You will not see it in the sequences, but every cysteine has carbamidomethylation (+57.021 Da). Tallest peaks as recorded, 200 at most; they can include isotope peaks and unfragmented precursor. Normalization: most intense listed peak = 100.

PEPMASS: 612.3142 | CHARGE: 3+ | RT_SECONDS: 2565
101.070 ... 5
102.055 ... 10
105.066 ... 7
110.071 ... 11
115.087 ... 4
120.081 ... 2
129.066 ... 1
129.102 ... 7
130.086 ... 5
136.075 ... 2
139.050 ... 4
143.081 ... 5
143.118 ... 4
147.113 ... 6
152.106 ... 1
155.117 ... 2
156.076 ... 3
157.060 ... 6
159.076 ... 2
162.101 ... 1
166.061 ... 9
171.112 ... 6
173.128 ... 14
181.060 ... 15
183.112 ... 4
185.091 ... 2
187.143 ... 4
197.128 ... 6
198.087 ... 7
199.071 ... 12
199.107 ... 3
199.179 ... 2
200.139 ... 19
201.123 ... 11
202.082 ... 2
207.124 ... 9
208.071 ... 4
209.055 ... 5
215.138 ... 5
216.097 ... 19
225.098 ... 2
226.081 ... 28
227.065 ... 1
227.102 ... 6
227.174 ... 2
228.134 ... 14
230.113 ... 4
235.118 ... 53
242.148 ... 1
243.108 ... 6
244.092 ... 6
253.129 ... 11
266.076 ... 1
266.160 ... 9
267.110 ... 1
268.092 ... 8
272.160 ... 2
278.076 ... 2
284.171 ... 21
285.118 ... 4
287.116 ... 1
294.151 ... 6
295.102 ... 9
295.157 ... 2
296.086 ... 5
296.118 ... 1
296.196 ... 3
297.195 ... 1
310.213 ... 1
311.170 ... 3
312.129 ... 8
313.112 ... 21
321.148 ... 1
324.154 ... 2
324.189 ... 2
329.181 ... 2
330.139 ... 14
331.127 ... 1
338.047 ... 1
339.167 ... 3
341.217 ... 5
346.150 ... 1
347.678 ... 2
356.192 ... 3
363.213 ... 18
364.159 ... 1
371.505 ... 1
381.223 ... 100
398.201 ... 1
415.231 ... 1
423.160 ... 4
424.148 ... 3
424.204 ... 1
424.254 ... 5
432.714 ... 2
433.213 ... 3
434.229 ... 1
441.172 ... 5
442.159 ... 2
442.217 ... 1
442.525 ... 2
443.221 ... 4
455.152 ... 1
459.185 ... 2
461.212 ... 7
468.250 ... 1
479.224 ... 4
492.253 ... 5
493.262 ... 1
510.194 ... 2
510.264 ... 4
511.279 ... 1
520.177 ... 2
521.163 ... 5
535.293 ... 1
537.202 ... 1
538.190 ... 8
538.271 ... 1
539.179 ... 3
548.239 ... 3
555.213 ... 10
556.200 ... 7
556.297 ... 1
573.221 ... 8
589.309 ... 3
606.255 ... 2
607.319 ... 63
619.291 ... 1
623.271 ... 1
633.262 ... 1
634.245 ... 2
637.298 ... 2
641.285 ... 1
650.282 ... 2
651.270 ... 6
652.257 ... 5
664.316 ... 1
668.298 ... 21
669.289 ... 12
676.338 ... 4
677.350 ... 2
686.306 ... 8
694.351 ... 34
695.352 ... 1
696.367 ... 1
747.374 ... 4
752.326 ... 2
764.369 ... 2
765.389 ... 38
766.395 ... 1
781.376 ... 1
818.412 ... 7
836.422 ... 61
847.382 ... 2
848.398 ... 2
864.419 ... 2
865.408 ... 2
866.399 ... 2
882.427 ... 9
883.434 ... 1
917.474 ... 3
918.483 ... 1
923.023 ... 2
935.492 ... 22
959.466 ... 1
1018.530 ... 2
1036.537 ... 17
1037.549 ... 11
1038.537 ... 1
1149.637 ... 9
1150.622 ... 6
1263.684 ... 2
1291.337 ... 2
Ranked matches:
1. ENSQNILTVAASPEPHK (prob. 0.99)
Mods: none
Precursor error: -0.7 ppm
Intensity explained: 77%
Cleavages seen: 15 of 16
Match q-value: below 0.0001
From protein: Lipoprotein (HMPREF9195_02372, A0AA87NN64)
Position in protein: 25-41
Order not fixed by the main ion series: E1-N2
Fragment matches:
m/z 381.223: y3
m/z 607.319: y5
m/z 836.422: y8
m/z 235.118: int. PH
m/z 765.389: y7
m/z 694.351: y6
m/z 226.081: b2-H2O
m/z 935.492: y9
m/z 668.298: b6-H2O
m/z 284.171: y2
m/z 313.112: b3-H2O
m/z 216.097: a2
m/z 200.139: int. NI-CO
m/z 363.213: y3-H2O
m/z 1036.537: y10
m/z 173.128: int. TV-CO
m/z 228.134: int. NI
m/z 330.139: int. NSQ
m/z 669.289: b6-NH3
m/z 1037.549: y10 isotope
m/z 201.123: int. TV
m/z 110.071: imm H
m/z 555.213: b5-H2O
m/z 102.055: a1
m/z 266.160: y2-H2O
m/z 882.427: b8-H2O
m/z 207.124: int. PH-CO
m/z 1149.637: y11
m/z 312.129: int. NSQ-H2O
m/z 686.306: b6
m/z 573.221: b5
m/z 461.212: int. PEPH
m/z 129.102: y1-H2O
m/z 818.412: y8-H2O
m/z 556.200: b5-NH3
m/z 171.112: int. VA
m/z 197.128: int. LT-H2O
m/z 244.092: b2
m/z 147.113: y1
m/z 243.108: int. QN
m/z 227.102: int. PE
m/z 215.138: int. LT
m/z 441.172: b4-H2O
m/z 101.070: imm Q
m/z 492.253: y4-H2O
m/z 143.081: int. AA
m/z 341.217: int. NIL
m/z 130.086: y1-NH3
m/z 443.221: int. SQNI
m/z 510.264: y4
m/z 143.118: int. VA-CO
m/z 676.338: y6-H2O
m/z 115.087: int. AA-CO
m/z 187.143: int. LT-CO
m/z 230.113: int. AAS
m/z 183.112: int. TV-H2O
m/z 747.374: y7-H2O
m/z 339.167: y6-NH3 2+
m/z 199.107: int. PE-CO
m/z 917.474: y9-H2O
m/z 589.309: y5-H2O
m/z 356.192: int. QNI
m/z 1018.530: y10-H2O
m/z 185.091: int. SP
m/z 329.181: int. VAAS
m/z 199.179: int. IL-CO
m/z 202.082: int. NS
m/z 272.160: int. TVA
m/z 324.154: int. PEP
m/z 347.678: y6 2+
m/z 227.174: int. IL
m/z 459.185: b4
m/z 159.076: int. AS
m/z 442.159: b4-NH3
m/z 781.376: b7-H2O
m/z 242.148: int. VAA
m/z 468.250: y9 2+
m/z 227.065: b2-NH3
m/z 331.127: b3
m/z 364.159: int. EPH
m/z 346.150: int. EPH-H2O
m/z 883.434: b8-H2O isotope
m/z 695.352: y6 isotope
m/z 918.483: y9-H2O isotope
m/z 766.395: y7 isotope

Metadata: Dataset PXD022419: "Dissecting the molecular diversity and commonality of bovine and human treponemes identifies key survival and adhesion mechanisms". Proteolytic enzyme: trypsin. The instrument was Q Exactive.